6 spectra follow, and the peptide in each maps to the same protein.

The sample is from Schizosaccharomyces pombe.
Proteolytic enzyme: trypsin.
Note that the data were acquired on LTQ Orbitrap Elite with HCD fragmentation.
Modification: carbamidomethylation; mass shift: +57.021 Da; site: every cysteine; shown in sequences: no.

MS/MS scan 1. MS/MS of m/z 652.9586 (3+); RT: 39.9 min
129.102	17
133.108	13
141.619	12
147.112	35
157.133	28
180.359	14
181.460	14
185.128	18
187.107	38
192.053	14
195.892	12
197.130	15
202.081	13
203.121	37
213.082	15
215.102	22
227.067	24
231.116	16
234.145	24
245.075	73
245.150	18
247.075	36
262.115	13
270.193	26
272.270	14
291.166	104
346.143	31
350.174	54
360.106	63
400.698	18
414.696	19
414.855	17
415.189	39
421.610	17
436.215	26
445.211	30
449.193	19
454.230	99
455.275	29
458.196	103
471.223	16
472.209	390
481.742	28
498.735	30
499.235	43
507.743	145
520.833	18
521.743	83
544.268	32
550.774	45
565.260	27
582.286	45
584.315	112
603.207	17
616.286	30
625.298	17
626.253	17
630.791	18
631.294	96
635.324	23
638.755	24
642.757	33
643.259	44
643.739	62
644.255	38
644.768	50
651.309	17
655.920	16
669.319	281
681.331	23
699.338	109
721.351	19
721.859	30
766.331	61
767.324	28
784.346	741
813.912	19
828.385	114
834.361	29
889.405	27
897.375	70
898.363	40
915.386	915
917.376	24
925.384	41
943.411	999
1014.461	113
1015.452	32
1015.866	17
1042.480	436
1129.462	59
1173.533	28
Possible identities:
* IRNAEDEDVMDSQYGSK - 99%
Annotated peaks: 147.112 y1; 234.145 y2; 291.166 y3; 454.230 y4; 582.286 y5; 669.319 y6; 784.346 y7; 915.386 y8; 458.196 y8^2+; 1014.461 y9; 270.193 b2; 455.275 b4; 584.315 b5; 699.338 b6; 350.174 b6^2+; 828.385 b7; 414.696 b7^2+; 943.411 b8; 472.209 b8^2+; 1042.480 b9; 521.743 b9^2+; 1173.533 b10; 129.102 y1-H2O; 436.215 y4-H2O; 565.260 y5-NH3; 651.309 y6-H2O; 766.331 y7-H2O; 767.324 y7-NH3; 897.375 y8-H2O; 898.363 y8-NH3; 449.193 y8-H2O^2+; 681.331 b6-H2O; 187.107 internal DV-CO; 203.121 internal VM-CO; 215.102 internal DV; 227.067 internal ED-H2O; 231.116 internal VM; 245.075 internal ED; 247.075 internal MD; 346.143 internal DVM; 360.106 internal DED

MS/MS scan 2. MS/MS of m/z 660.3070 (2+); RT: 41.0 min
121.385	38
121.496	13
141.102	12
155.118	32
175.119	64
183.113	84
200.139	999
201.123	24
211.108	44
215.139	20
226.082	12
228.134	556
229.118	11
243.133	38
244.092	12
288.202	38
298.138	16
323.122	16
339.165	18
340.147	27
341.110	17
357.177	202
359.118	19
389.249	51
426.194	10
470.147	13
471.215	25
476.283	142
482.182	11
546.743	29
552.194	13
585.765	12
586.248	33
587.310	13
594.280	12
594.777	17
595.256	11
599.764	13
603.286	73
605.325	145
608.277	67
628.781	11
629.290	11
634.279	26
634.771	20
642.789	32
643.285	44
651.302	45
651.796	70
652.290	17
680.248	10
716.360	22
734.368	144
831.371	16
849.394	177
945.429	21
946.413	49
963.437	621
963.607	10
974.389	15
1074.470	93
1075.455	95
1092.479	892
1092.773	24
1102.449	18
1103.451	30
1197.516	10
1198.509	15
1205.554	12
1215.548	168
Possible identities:
* NLENDEESTLR - 99%
Annotated peaks: 175.119 y1; 288.202 y2; 389.249 y3; 476.283 y4; 605.325 y5; 734.368 y6; 849.394 y7; 963.437 y8; 1092.479 y9; 546.743 y9^2+; 1205.554 y10; 603.286 y10^2+; 228.134 b2; 357.177 b3; 471.215 b4; 586.248 b5; 587.310 y5-H2O; 716.360 y6-H2O; 945.429 y8-H2O; 946.413 y8-NH3; 1074.470 y9-H2O; 1075.455 y9-NH3; 594.280 y10-H2O^2+; 594.777 y10-NH3^2+; 211.108 b2-NH3; 339.165 b3-H2O; 340.147 b3-NH3; 200.139 a2; 651.302 p-H2O^2+; 651.796 p-NH3^2+; 215.139 internal TL; 226.082 internal EN-H2O; 243.133 internal LE; 244.092 internal EN; 341.110 internal END-H2O; 359.118 internal END

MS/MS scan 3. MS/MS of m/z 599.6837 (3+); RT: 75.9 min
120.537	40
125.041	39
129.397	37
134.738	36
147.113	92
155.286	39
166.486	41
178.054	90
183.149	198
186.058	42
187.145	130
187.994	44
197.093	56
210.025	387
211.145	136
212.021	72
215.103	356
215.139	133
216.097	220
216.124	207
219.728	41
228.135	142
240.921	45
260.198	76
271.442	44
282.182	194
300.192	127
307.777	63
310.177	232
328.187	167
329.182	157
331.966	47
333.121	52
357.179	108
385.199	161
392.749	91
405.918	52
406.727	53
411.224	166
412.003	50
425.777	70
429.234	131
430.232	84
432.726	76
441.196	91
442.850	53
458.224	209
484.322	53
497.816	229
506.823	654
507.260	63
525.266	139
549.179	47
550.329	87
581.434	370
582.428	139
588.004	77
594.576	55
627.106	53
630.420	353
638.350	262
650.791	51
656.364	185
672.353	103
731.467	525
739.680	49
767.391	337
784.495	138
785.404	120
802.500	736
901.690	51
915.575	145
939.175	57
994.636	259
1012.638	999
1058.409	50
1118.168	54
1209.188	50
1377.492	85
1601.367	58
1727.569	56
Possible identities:
* (+42.01)-ATLTNLEPLATGTVILK - 99%
Annotated peaks: 147.113 y1; 260.198 y2; 187.145 y3^2+; 630.420 y6; 731.467 y7; 802.500 y8; 915.575 y9; 1012.638 y10; 506.823 y10^2+; 215.103 b2; 328.187 b3; 429.234 b4; 656.364 b6; 785.404 b7; 784.495 y8-H2O; 392.749 y8-H2O^2+; 994.636 y10-H2O; 497.816 y10-H2O^2+; 197.093 b2-H2O; 310.177 b3-H2O; 411.224 b4-H2O; 525.266 b5-H2O; 638.350 b6-H2O; 767.391 b7-H2O; 300.192 a3; 183.149 internal PL-CO; 211.145 internal PL; 215.139 internal TL; 216.097 internal TN; 228.135 internal NL; 282.182 internal PLA; 329.182 internal LTN; 357.179 internal NLE; 430.232 internal TLTN; 458.224 internal TNLE

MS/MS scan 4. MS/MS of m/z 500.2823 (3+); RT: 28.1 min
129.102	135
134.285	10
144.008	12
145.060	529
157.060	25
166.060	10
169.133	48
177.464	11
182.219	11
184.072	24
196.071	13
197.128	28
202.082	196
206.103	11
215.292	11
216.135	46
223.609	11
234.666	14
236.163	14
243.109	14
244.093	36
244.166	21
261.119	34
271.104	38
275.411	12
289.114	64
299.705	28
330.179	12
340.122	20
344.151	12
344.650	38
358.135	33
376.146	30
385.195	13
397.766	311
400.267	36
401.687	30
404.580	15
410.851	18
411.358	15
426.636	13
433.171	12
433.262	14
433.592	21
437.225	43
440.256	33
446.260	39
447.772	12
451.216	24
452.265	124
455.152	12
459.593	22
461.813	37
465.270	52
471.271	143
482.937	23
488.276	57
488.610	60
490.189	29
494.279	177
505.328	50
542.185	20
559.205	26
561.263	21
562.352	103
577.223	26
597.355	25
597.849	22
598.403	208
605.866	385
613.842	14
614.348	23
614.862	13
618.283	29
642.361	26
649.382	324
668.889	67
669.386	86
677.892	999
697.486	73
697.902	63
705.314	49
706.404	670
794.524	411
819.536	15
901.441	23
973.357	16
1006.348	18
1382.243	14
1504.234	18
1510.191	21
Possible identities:
* SGGSSNSKPVVVRPK - 99%
Annotated peaks: 244.166 y2; 400.267 y3; 598.403 y5; 299.705 y5^2+; 794.524 y7; 397.766 y7^2+; 461.813 y8^2+; 505.328 y9^2+; 562.352 y10^2+; 605.866 y11^2+; 649.382 y12^2+; 677.892 y13^2+; 452.265 y13^3+; 706.404 y14^2+; 471.271 y14^3+; 145.060 b2; 202.082 b3; 289.114 b4; 376.146 b5; 490.189 b6; 577.223 b7; 705.314 b8; 401.687 b9^2+; 901.441 b10; 129.102 y1-H2O; 597.355 y11-NH3^2+; 668.889 y13-H2O^2+; 669.386 y13-NH3^2+; 184.072 b3-H2O; 271.104 b4-H2O; 358.135 b5-H2O; 559.205 b7-H2O; 344.650 b8-NH3^2+; 261.119 a4; 494.279 p-H2O^3+; 169.133 internal PV-CO; 197.128 internal PV; 216.135 internal SK; 330.179 internal NSK

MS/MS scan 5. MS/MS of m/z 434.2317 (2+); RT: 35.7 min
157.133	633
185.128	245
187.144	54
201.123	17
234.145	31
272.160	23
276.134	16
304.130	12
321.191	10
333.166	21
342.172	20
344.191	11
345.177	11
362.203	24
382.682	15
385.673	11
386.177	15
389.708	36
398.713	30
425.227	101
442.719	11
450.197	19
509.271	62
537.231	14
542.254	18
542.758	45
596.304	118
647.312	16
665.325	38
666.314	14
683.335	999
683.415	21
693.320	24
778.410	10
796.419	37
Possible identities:
* ALSSFQSK - 99%
Annotated peaks: 234.145 y2; 362.203 y3; 509.271 y4; 596.304 y5; 683.335 y6; 342.172 y6^2+; 796.419 y7; 398.713 y7^2+; 185.128 b2; 272.160 b3; 344.191 y3-H2O; 345.177 y3-NH3; 665.325 y6-H2O; 666.314 y6-NH3; 333.166 y6-H2O^2+; 778.410 y7-H2O; 389.708 y7-H2O^2+; 157.133 a2; 425.227 p-H2O^2+; 201.123 internal LS; 276.134 internal FQ; 450.197 internal SSFQ

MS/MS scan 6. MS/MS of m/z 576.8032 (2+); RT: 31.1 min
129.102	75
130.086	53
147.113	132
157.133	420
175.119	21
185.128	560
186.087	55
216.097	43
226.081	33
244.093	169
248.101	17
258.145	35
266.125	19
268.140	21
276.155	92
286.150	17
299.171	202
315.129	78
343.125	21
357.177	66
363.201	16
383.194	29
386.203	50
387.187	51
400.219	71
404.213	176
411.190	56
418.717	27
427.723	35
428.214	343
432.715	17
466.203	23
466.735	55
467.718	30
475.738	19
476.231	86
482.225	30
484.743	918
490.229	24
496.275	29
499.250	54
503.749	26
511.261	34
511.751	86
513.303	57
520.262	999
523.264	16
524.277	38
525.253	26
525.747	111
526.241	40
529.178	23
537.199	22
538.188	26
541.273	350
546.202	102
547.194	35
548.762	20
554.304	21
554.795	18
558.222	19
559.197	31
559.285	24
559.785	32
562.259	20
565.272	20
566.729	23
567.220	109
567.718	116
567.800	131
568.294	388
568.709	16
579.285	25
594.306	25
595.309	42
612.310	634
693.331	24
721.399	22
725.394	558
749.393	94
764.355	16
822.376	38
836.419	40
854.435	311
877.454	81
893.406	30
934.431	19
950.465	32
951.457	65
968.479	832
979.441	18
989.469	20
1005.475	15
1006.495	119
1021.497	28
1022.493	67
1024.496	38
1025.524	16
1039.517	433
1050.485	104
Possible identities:
* IANELAHQEK - 99%
Annotated peaks: 147.113 y1; 276.155 y2; 404.213 y3; 541.273 y4; 612.310 y5; 725.394 y6; 363.201 y6^2+; 854.435 y7; 427.723 y7^2+; 968.479 y8; 484.743 y8^2+; 1039.517 y9; 520.262 y9^2+; 185.128 b2; 299.171 b3; 428.214 b4; 749.393 b7; 877.454 b8; 1006.495 b9; 503.749 b9^2+; 129.102 y1-H2O; 130.086 y1-NH3; 258.145 y2-H2O; 386.203 y3-H2O; 387.187 y3-NH3; 523.264 y4-H2O; 836.419 y7-H2O; 418.717 y7-H2O^2+; 950.465 y8-H2O; 951.457 y8-NH3; 475.738 y8-H2O^2+; 476.231 y8-NH3^2+; 1021.497 y9-H2O; 1022.493 y9-NH3; 511.261 y9-H2O^2+; 511.751 y9-NH3^2+; 411.190 b4-NH3; 595.309 b6-NH3; 989.469 b9-NH3; 157.133 a2; 400.219 a4; 721.399 a7; 567.800 p-H2O^2+; 568.294 p-NH3^2+; 186.087 internal AN; 216.097 internal NE-CO; 226.081 internal NE-H2O; 244.093 internal NE; 266.125 internal HQ; 315.129 internal ANE; 357.177 internal NEL; 466.203 internal AHQE

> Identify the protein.
Peptidylprolyl isomerase cyp7 (cyp7, O42941).

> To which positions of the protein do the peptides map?
ATLTNLEPLATGTVILK (2-18), IANELAHQEK (186-195), SGGSSNSKPVVVRPK (312-326), NLENDEESTLR (351-361), ALSSFQSK (362-369), IRNAEDEDVMDSQYGSK (370-386).

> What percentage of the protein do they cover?
78/463 residues (17%).